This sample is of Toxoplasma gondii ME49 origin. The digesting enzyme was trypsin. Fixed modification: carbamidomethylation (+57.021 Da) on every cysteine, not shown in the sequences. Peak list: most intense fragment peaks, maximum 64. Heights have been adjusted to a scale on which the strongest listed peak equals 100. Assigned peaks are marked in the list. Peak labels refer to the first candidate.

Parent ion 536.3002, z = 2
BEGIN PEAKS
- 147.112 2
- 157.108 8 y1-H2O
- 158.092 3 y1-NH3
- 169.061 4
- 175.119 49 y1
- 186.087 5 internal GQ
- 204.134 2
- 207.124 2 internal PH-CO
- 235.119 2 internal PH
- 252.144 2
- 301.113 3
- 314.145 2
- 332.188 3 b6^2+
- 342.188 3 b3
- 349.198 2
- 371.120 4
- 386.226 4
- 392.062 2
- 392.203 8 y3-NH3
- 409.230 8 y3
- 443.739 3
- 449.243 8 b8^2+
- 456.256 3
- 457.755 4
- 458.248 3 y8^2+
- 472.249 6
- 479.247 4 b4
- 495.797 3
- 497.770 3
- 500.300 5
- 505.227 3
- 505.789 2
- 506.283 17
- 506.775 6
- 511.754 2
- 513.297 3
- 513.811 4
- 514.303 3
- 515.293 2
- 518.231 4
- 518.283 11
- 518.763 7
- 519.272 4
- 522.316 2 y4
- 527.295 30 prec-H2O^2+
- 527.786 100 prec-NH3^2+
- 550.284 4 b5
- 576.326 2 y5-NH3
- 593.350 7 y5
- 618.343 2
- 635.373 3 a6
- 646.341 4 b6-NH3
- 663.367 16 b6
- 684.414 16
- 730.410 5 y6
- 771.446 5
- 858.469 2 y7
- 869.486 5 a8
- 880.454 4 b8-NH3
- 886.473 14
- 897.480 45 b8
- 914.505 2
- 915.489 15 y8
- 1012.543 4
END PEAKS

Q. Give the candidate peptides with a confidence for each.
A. RGQHALPHR
Confidence: 99%

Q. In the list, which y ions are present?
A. y1, y3, y4, y5, y6, y7 and y8.

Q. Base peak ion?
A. The peak at m/z 527.786 is prec-NH3^2+: the whole peptide after loss of ammonia.

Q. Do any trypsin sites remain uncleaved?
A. Cleavage was missed after R1, for a total of 1.

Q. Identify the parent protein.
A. AP2 domain transcription factor AP2XII-1 (AP2XII1, S8EQW3), residues 600 to 608.